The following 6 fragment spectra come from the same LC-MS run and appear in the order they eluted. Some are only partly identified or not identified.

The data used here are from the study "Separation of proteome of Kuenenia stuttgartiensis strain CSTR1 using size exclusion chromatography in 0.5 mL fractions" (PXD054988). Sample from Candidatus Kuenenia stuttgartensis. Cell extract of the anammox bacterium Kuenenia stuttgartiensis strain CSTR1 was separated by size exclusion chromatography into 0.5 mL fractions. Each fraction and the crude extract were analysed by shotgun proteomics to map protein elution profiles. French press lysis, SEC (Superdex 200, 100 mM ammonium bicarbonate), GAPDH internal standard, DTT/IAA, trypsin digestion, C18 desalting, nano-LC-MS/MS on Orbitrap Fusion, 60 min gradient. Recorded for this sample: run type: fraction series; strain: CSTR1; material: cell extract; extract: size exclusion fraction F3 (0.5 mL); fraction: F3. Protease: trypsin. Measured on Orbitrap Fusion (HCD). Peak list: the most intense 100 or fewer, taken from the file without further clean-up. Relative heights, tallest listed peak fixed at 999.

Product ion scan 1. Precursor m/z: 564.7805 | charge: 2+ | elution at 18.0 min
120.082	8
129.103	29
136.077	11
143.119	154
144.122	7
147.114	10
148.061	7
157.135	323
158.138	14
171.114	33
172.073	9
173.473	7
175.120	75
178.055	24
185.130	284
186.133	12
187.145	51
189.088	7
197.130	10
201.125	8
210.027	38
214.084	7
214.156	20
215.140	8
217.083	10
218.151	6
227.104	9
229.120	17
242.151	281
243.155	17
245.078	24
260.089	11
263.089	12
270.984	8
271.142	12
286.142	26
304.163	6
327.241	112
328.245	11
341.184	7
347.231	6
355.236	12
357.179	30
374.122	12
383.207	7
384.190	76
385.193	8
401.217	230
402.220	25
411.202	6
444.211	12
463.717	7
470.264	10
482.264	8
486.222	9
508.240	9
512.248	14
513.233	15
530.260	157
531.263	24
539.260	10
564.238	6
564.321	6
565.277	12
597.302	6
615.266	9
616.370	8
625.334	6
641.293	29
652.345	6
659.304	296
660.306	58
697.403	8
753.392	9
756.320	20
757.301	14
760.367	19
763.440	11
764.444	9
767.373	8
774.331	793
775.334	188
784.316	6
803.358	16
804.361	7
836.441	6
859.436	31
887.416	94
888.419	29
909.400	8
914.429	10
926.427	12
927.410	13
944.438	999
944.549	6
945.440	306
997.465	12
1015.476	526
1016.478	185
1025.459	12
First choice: IAGIDEEPER, 99%
Fragment assignments:
175.120 y1
304.163 y2
401.217 y3
530.260 y4
659.304 y5
774.331 y6
887.416 y7
444.211 y7(2+)
944.438 y8
1015.476 y9
508.240 y9(2+)
185.130 b2
242.151 b3
355.236 b4
470.264 b5
383.207 y3-18
384.190 y3-17
512.248 y4-18
513.233 y4-17
641.293 y5-18
756.320 y6-18
757.301 y6-17
926.427 y8-18
927.410 y8-17
463.717 y8-18(2+)
997.465 y9-18
157.135 a2
214.156 a3
327.241 a4
143.119 internal-GI-28
171.114 internal-GI
201.125 internal-ID-28
217.083 internal-DE-28
227.104 internal-EP
229.120 internal-ID
245.078 internal-DE
286.142 internal-GID
357.179 internal-AGID
374.122 internal-DEE
144.122 internal-GI-28 M+1
158.138 a2 M+1
186.133 b2 M+1
243.155 b3 M+1
328.245 a4 M+1
385.193 y3-17 M+1
402.220 y3 M+1
531.263 y4 M+1
660.306 y5 M+1
775.334 y6 M+1
888.419 y7 M+1
945.440 y8 M+1
1016.478 y9 M+1

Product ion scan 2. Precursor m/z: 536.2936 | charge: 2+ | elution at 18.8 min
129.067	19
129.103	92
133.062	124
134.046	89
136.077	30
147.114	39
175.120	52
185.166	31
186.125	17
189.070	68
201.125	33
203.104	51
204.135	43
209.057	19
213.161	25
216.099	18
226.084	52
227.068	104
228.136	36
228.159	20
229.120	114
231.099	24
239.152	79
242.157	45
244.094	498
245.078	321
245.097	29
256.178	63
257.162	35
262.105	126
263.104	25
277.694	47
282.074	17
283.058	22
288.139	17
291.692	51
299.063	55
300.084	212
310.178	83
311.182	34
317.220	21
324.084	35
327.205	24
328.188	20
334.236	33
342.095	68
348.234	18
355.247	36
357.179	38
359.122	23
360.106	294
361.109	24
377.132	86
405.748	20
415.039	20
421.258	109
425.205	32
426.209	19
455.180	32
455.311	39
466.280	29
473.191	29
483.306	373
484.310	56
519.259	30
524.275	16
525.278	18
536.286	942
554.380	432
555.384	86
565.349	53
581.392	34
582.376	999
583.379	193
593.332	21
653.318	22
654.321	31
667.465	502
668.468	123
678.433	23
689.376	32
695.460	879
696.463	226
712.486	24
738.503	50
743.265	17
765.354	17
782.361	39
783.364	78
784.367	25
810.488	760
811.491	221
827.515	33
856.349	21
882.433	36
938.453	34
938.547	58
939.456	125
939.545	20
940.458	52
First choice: VRVQVIDQD, 99%
Fragment assignments:
134.046 y1
262.105 y2
377.132 y3
256.178 b2
355.247 b3
483.306 b4
242.157 b4(2+)
582.376 b5
291.692 b5(2+)
695.460 b6
348.234 b6(2+)
810.488 b7
405.748 b7(2+)
938.547 b8
244.094 y2-18
245.078 y2-17
359.122 y3-18
360.106 y3-17
473.191 y4-17
239.152 b2-17
466.280 b4-17
565.349 b5-17
678.433 b6-17
455.311 a4
554.380 a5
667.465 a6
185.166 internal-VI-28
201.125 internal-ID-28
213.161 internal-VI
228.136 internal-VQ
229.120 internal-ID
327.205 internal-VQV
328.188 internal-VID
357.179 internal-IDQ
245.097 y2-18 M+1
361.109 y3-17 M+1
484.310 b4 M+1
555.384 a5 M+1
583.379 b5 M+1
668.468 a6 M+1
696.463 b6 M+1
811.491 b7 M+1
939.545 b8 M+1

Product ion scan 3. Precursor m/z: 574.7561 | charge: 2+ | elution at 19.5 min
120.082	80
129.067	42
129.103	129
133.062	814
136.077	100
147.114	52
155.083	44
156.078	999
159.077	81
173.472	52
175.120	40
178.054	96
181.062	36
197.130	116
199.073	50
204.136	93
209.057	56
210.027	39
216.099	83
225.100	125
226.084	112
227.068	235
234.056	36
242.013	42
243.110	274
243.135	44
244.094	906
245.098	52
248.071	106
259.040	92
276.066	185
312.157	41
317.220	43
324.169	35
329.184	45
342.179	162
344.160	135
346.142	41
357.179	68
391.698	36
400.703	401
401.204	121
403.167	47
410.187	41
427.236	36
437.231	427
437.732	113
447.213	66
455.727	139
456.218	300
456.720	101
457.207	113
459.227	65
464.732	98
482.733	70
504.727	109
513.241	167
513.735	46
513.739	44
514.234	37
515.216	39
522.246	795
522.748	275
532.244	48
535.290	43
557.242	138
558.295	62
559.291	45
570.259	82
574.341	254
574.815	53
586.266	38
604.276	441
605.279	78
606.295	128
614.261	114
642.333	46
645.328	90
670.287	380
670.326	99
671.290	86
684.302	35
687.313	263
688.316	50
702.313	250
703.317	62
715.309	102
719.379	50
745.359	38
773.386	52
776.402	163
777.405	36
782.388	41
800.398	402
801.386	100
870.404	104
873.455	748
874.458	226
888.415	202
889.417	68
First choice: DC(cam)PGIC(cam)EIGK, 90%
Fragment assignments:
147.114 y1
204.136 y2
317.220 y3
606.295 y5
719.379 y6
776.402 y7
873.455 y8
437.231 y8(2+)
276.066 b2
129.103 y1-18
248.071 a2
437.732 y8(2+) M+1
777.405 y7 M+1
874.458 y8 M+1

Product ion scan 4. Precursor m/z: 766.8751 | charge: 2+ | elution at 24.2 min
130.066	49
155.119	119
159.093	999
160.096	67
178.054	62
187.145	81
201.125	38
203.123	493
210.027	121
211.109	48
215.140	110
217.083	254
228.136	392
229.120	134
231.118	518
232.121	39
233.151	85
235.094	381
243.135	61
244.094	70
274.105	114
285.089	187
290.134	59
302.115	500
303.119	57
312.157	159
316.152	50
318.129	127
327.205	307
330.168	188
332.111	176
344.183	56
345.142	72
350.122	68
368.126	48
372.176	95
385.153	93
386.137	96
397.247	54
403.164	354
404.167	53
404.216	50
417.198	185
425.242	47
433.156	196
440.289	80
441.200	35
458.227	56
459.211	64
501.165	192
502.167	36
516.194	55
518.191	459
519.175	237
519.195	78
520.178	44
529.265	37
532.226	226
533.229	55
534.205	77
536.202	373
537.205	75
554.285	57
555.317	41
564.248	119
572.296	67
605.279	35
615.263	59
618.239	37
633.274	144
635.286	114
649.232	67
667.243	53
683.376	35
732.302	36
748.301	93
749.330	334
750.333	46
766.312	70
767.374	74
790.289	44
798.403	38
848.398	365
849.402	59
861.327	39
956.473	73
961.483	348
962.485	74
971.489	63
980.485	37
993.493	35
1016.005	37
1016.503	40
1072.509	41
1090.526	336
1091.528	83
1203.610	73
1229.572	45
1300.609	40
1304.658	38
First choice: VQVIDQDSATGDALT, 90%
Fragment assignments:
233.151 y2
228.136 b2
327.205 b3
440.289 b4
555.317 b5
683.376 b6
798.403 b7
956.473 b9
1229.572 b12
1300.609 b13
215.140 y2-18
458.227 y5-18
211.109 b2-17

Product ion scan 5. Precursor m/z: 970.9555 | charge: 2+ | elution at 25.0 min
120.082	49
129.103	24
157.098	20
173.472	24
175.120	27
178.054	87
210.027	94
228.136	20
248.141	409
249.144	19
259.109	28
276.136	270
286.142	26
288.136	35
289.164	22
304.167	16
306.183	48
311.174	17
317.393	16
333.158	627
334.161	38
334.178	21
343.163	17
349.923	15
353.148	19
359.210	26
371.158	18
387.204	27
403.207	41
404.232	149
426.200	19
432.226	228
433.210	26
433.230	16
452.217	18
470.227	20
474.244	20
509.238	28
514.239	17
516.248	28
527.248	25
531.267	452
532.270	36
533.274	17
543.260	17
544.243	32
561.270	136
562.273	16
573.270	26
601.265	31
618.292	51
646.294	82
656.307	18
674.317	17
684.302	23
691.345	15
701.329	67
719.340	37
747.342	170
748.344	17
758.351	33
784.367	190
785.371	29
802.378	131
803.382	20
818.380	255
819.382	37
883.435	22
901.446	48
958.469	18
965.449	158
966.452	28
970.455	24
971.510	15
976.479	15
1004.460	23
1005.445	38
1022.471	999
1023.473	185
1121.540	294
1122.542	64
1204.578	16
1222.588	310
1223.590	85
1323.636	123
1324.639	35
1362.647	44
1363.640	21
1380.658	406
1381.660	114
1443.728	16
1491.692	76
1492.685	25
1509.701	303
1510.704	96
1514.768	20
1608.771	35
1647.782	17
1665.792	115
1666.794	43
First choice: (cam)-AFGVEGTTVGFATDGANNR, 60%
Fragment assignments:
175.120 y1
289.164 y2
403.207 y3
474.244 y4
531.267 y5
646.294 y6
747.342 y7
818.380 y8
965.449 y9
1022.471 y10
1121.540 y11
1222.588 y12
1323.636 y13
1380.658 y14
1509.701 y15
1608.771 y16
1665.792 y17
276.136 b2
333.158 b3
432.226 b4
561.270 b5
618.292 b6
719.340 b7
976.479 b10
514.239 y5-17
1004.460 y10-18
1005.445 y10-17
1204.578 y12-18
1362.647 y14-18
1491.692 y15-18
1647.782 y17-18
543.260 b5-18
701.329 b7-18
802.378 b8-18
901.446 b9-18
958.469 b10-18
248.141 a2
404.232 a4
533.274 a5
691.345 a7
129.103 internal-GV-28
157.098 internal-GV
286.142 internal-GVE
304.167 internal-FGV
343.163 internal-GVEG
433.210 internal-FGVE
120.082 imm(F)
249.144 a2 M+1
334.161 b3 M+1
433.230 b4 M+1
532.270 y5 M+1
562.273 b5 M+1
748.344 y7 M+1
803.382 b8-18 M+1
819.382 y8 M+1
966.452 y9 M+1
1023.473 y10 M+1
1122.542 y11 M+1
1223.590 y12 M+1
1324.639 y13 M+1
1363.640 y14-18 M+1
1381.660 y14 M+1
1492.685 y15-18 M+1
1510.704 y15 M+1
1666.794 y17 M+1

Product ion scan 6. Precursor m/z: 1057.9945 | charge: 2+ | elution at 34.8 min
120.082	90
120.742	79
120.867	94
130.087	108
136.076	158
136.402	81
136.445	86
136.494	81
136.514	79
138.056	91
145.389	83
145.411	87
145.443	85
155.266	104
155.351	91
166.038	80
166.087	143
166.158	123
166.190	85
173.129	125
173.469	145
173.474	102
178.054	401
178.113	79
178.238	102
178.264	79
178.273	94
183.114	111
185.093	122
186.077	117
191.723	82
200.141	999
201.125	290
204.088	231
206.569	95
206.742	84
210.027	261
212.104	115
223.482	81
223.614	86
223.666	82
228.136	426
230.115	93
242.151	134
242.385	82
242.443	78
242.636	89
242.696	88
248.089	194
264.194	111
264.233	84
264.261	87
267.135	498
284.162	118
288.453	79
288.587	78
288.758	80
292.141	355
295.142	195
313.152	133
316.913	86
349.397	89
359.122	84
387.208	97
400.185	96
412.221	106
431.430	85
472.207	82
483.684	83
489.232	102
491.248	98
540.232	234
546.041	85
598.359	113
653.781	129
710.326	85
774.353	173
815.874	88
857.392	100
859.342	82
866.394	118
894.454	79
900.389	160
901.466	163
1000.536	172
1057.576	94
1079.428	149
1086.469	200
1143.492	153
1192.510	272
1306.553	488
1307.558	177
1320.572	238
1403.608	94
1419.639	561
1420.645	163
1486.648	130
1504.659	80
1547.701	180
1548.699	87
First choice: NIGDFDTHWGYIQTTVTF, 99%
Fragment assignments:
166.087 y1
267.135 y2
228.136 b2
400.185 b4
900.389 b8
1086.469 b9
1143.492 b10
1306.553 b11
653.781 b11(2+)
1419.639 b12
710.326 b12(2+)
1547.701 b13
774.353 b13(2+)
815.874 b14-18(2+)
866.394 b15-18(2+)
200.141 a2
120.082 imm(F)
136.076 imm(Y)
1307.558 b11 M+1
1420.645 b12 M+1
1548.699 b13 M+1